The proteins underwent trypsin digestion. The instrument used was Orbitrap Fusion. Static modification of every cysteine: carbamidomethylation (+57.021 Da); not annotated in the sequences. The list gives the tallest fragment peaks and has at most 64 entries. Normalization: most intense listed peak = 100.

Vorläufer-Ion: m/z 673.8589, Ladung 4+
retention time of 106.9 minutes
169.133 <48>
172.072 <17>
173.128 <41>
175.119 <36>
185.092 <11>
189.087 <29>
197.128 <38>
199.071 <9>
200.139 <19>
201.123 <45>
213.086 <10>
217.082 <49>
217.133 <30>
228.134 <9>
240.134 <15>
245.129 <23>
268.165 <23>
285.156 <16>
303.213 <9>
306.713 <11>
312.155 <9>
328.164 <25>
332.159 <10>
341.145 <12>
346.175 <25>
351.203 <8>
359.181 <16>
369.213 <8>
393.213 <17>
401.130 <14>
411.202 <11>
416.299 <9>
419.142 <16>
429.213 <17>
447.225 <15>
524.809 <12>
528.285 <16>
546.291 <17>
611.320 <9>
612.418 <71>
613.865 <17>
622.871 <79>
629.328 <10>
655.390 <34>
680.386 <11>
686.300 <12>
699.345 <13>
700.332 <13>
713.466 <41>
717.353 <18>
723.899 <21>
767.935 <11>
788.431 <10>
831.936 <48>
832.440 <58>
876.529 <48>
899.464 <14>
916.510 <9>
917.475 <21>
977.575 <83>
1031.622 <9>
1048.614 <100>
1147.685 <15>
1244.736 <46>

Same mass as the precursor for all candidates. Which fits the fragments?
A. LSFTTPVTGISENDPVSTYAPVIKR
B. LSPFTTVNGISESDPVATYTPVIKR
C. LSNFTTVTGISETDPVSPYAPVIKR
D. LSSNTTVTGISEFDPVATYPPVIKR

B, namely LSPFTTVNGISESDPVATYTPVIKR. Matched b and y ions per candidate: 6 for A, 19 for B, 7 for C and 7 for D.

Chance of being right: 0.99
Assignments: 175.119 [y1+]; 303.213 [y2+]; 416.299 [y3+]; 612.418 [y5+]; 306.713 [y5++]; 713.466 [y6+]; 876.529 [y7+]; 977.575 [y8+]; 1048.614 [y9+]; 524.809 [y9++]; 1147.685 [y10+]; 1244.736 [y11+]; 622.871 [y11++]; 680.386 [y12++]; 723.899 [y13++]; 831.936 [y15++]; 201.123 [b2+]; 546.291 [b5+]; 917.475 [b9+]; 200.139 [y3-NH3++]; 613.865 [y11-H2O++]; 528.285 [b5-H2O+]; 629.328 [b6-H2O+]; 899.464 [b9-H2O+]; 173.128 [a2+]; 169.133 [int. PV-CO]; 172.072 [int. NG]; 185.092 [int. SP]; 189.087 [int. SE-CO]; 197.128 [int. PV]; 199.071 [int. SE-H2O]; 213.086 [int. DP]; 217.082 [int. SE]; 217.133 [int. PF-CO]; 245.129 [int. PF]; 268.165 [int. PVA]; 285.156 [int. NGI]; 312.155 [int. DPV]; 328.164 [int. PFT-H2O]; 332.159 [int. SPF]; 346.175 [int. PFT]; 369.213 [int. PVAT]; 419.142 [int. SESD]; 447.225 [int. PFTT]; 832.440 [y15++ M+1]